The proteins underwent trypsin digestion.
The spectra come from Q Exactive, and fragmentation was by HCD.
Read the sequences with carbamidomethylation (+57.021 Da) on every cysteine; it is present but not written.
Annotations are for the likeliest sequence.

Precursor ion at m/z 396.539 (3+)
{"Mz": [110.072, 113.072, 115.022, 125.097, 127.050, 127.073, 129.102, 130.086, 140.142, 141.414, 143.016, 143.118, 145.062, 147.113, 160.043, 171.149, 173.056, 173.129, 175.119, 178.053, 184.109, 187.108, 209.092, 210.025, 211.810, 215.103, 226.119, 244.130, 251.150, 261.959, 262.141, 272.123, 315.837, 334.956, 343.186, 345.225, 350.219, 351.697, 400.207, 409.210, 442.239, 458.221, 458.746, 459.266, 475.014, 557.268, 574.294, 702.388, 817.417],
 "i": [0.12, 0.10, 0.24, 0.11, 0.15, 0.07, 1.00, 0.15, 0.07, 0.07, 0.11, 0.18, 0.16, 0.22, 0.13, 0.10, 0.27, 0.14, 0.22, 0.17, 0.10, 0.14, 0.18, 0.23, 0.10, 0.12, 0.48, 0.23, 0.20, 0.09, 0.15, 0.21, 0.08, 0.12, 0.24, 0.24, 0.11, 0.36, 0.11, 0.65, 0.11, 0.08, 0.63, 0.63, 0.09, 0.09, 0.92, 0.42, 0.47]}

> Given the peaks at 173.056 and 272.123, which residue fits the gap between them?
The match is valine (V): gap 99.067, residue mass 99.068.

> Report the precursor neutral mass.
The m/z less the proton mass (1.00728), all multiplied by 3, is 1186.595 Da.

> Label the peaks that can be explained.
175.119 = y1; 345.225 = y3; 459.266 = y4; 574.294 = y5; 702.388 = y6; 351.697 = y6 2+; 817.417 = y7; 409.210 = y7 2+; 458.746 = y8 2+; 173.056 = b2; 272.123 = b3; 442.239 = y4-NH3; 557.268 = y5-NH3; 343.186 = y6-NH3 2+; 400.207 = y7-H2O 2+; 145.062 = a2; 244.130 = a3; 187.108 = internal-VD-CO; 215.103 = internal-VD; 458.221 = internal-VDKD

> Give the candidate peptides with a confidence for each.
DGVVDKDNGIR
Match confidence: 99%

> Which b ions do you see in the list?
b2 and b3.

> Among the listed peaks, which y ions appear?
y1, y3, y4, y5, y6, y7 and y8.